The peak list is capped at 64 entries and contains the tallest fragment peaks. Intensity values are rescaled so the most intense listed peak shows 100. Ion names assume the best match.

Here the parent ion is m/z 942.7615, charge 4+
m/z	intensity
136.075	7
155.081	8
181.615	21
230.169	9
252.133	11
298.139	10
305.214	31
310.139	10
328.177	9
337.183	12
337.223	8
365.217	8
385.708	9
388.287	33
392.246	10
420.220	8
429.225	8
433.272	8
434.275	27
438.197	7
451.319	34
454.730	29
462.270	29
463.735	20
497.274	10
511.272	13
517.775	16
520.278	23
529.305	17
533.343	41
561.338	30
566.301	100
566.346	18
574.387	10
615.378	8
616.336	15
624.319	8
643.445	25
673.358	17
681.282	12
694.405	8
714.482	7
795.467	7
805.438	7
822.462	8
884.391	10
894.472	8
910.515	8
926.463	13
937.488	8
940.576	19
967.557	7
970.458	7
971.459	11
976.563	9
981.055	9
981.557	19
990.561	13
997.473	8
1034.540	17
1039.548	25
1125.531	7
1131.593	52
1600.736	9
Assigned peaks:
155.081 → internal GP
252.133 → internal PPG
298.139 → internal PEA
305.214 → intact tag
310.139 → internal PPD
328.177 → b4-18(2+)
337.183 → b4(2+)
365.217 → internal PGPL
385.708 → b5(2+)
392.246 → b1
420.220 → b6-98(2+)
438.197 → internal PPDQ
451.319 → y1
462.270 → internal PPGPL
463.735 → b7-98(2+)
517.775 → y6(2+)
520.278 → b8-98(2+)
529.305 → b2
561.338 → internal PPGPLV
566.301 → y7(2+)
566.346 → y2
616.336 → b3
643.445 → internal PLK[+304.2071]
673.358 → b4
681.282 → internal PPDQQD
694.405 → y3
714.482 → internal APLK[+304.2071]
805.438 → y4-17
822.462 → y4
926.463 → b7-98
937.488 → y5
940.576 → internal PEAPLK[+304.2071]
1034.540 → y6
1039.548 → b8-98
1131.593 → y7
ID: [+304.2071]-SHSGPS[+79.9663]SLPEAPLK[+304.2071]PPGPLVPPDQQDK[+304.2071], 0.50 or [+304.2071]-SHSGPSS[+79.9663]LPEAPLK[+304.2071]PPGPLVPPDQQDK[+304.2071], 0.50
The fragments leave the site open.
From protein: Golgin subfamily A member 3 (GOLGA3, Q08378)
Location: 16-42
Taxon: Homo sapiens
Neutral mass: 3767.017 Da

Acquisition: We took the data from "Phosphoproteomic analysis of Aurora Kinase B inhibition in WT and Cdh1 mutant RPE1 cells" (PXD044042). In terms of species, the sample is from Homo sapiens. Experimental condition: strain: RPE1; material: cells; tmt mix: wild type and Cdh1 mutant, barasertib and untreated. Proteolysis: trypsin. Peptides were fragmented with HCD and the spectra were recorded on Orbitrap Eclipse.